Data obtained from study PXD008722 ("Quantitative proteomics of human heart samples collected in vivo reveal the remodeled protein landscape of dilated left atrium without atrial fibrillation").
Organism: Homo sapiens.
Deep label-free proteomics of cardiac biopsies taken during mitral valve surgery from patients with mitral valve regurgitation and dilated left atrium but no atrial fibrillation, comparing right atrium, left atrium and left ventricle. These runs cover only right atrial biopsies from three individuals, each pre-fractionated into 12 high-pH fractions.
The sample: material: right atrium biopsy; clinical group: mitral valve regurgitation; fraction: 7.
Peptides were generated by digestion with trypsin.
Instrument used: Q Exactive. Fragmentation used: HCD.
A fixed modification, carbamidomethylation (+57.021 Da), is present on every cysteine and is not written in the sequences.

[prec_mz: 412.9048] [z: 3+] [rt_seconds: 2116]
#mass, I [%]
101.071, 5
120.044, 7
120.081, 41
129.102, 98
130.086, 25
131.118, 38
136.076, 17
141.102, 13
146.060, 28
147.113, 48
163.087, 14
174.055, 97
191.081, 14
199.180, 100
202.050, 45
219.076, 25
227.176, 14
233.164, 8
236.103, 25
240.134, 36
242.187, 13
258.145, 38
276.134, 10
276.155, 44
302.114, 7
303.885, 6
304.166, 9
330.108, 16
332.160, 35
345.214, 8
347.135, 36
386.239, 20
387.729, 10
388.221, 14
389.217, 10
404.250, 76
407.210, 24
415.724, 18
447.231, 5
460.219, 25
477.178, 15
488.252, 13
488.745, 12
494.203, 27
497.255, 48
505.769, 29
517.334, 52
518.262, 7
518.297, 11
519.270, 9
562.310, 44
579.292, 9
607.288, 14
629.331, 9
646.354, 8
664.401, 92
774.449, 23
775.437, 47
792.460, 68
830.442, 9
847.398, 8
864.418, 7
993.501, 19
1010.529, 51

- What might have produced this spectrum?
  IIW[Dioxidation]QFIKEK 0.90

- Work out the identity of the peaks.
  199.180 -> a2, 129.102 -> y1-H2O, 664.401 -> y5, 404.250 -> y3, 792.460 -> y6, 517.334 -> y4, 1010.529 -> y7, 147.113 -> y1, 497.255 -> y7-NH3++, 775.437 -> y6-NH3, 276.155 -> y2, 562.310 -> y8++, 120.081 -> Imm-F, 258.145 -> y2-H2O, 347.135 -> internal-W[Dioxidation]Q, 332.160 -> internal-IW[Dioxidation], 505.769 -> y7++, 494.203 -> internal-W[Dioxidation]QF, 460.219 -> internal-IW[Dioxidation]Q, 130.086 -> y1-NH3, 774.449 -> y6-H2O, 386.239 -> y3-H2O, 993.501 -> y7-NH3, 607.288 -> internal-IW[Dioxidation]QF, 227.176 -> b2, 388.221 -> y6-NH3++, 242.187 -> internal-IK, 518.297 -> internal-FIKE, 387.729 -> y6-H2O++, 389.217 -> internal-QFI, 276.134 -> internal-QF, 304.166 -> internal-IW[Dioxidation]-CO, 101.071 -> Imm-Q

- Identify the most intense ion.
  m/z 199.180 = a2; the first 2 residues (II), charge 1+, minus CO.

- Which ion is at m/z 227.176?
  For m/z 227.176, the assignment is b2: the first 2 residues (II), charge 1+.